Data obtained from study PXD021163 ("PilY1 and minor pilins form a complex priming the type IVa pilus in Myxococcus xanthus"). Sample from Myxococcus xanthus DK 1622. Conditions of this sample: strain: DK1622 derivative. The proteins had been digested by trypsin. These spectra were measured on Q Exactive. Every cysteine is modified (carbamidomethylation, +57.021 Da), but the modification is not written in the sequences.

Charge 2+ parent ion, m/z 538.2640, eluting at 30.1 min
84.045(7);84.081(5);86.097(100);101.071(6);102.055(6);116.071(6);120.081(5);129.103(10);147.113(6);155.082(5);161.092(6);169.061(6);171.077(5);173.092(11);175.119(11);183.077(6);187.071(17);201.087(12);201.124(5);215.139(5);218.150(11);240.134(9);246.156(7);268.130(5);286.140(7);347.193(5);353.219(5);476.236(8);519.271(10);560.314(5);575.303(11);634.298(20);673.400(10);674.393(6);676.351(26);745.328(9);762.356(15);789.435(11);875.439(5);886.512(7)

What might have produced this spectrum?
  EALQDCLAR (secure, 99%)

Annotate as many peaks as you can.
84.045 Imm-E-H2O, 86.097 Imm-L/I, 101.071 Imm-Q, 102.055 a1, 173.092 a2, 175.119 y1, 183.077 b2-H2O, 201.087 b2, 246.156 y2, 519.271 y4, 634.298 y5, 745.328 y6-NH3, 762.356 y6, 875.439 y7
Apparently also in the isolation window: EGVITVEEAK, 2+, precursor 537.79. Ions: 147.113 y1, 187.071 b2, 218.150 y2, 286.140 b3, 347.193 y3, 476.236 y4, 575.303 y5, 676.351 y6, 789.435 y7